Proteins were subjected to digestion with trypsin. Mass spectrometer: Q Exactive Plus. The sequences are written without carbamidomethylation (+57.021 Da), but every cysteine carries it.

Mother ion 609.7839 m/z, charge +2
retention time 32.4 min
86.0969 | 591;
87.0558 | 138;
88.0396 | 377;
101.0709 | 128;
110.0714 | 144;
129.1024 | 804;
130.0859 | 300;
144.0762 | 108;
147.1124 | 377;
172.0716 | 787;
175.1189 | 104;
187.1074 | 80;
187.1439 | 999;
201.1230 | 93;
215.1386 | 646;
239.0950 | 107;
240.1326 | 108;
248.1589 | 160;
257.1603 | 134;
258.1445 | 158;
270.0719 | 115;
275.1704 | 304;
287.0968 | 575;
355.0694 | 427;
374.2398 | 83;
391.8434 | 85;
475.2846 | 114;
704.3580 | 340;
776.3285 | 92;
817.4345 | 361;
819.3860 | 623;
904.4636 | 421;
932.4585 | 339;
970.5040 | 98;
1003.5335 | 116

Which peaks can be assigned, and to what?
86.10 is immonium L/I, 87.06 is a1, 88.04 is immonium D, 101.07 is immonium Q, 129.10 is y1-H2O, 130.09 is y1-NH3, 144.08 is a2, 147.11 is y1, 172.07 is b2, 201.12 is internal TV, 257.16 is y2-H2O, 258.14 is y2-NH3, 270.07 is b3-NH3, 275.17 is y2, 287.10 is b3, 374.24 is y3, 475.28 is y4, 704.36 is y6, 819.39 is y7, 932.46 is y8

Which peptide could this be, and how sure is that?
NGDIDNDTVQK
Estimated confidence: almost certain
Lower-ranked matches: nothing close

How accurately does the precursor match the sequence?
Since the calculated m/z is 609.7835, the error works out to +0.7 ppm.

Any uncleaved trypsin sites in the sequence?
No site was missed.

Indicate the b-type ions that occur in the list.
b2 and b3.

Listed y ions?
y1, y2, y3, y4, y6, y7 and y8.